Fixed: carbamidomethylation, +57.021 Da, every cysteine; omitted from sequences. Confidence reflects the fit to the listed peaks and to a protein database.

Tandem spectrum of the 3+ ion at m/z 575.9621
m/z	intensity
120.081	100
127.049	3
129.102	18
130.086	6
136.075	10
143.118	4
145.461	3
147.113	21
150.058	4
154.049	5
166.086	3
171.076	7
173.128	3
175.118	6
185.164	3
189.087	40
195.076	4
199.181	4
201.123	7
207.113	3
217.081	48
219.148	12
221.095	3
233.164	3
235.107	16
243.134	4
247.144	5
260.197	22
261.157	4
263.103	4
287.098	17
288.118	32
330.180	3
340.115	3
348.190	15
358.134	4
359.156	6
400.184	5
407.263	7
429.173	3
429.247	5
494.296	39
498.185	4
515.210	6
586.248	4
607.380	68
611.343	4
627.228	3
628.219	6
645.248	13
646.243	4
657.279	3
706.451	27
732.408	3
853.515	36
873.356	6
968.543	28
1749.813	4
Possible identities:
1) SEAAN[Deamidated]GNLDFVLSFLK [0.80]
2) SEAANGN[Deamidated]LDFVLSFLK [0.15]
Positional isomers that this scan does not fully resolve.
Protein match: Leucine-rich PPR motif-containing protein, mitochondrial (LRPPRC, P42704) | Organism: Homo sapiens | Neutral mass: 1724.864 Da
Peaks accounted for for the leading candidate: 120.081 imm. F; 129.102 y1-H2O+; 130.086 y1-NH3+; 147.113 y1+; 173.128 internal-LS-CO; 189.087 a2+; 201.123 internal-LS; 207.113 internal-SF-CO; 217.081 b2+; 219.148 internal-FV-CO; 233.164 internal-FL-CO; 235.107 internal-SF; 247.144 internal-FV; 260.197 y2+; 261.157 internal-FL; 263.103 internal-DF; 287.098 internal-N[Deamidated]GN; 288.118 b3+; 330.180 internal-LSF-H2O; 348.190 internal-LSF; 358.134 internal-AN[Deamidated]GN; 359.156 b4+; 400.184 internal-N[Deamidated]GNL; 407.263 y3+; 494.296 y4+; 607.380 y5+; 628.219 b7-NH3+; 645.248 b7+; 706.451 y6+; 853.515 y7+; 873.356 b9+; 968.543 y8+

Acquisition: Taxonomy: Homo sapiens. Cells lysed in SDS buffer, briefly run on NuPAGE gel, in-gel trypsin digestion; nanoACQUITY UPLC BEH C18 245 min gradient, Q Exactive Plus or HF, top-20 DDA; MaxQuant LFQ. Sample details: material: cultured cells; medium: RPMI 1640 with 10% fetal calf serum. The digestion used trypsin. Fragmentation used: HCD.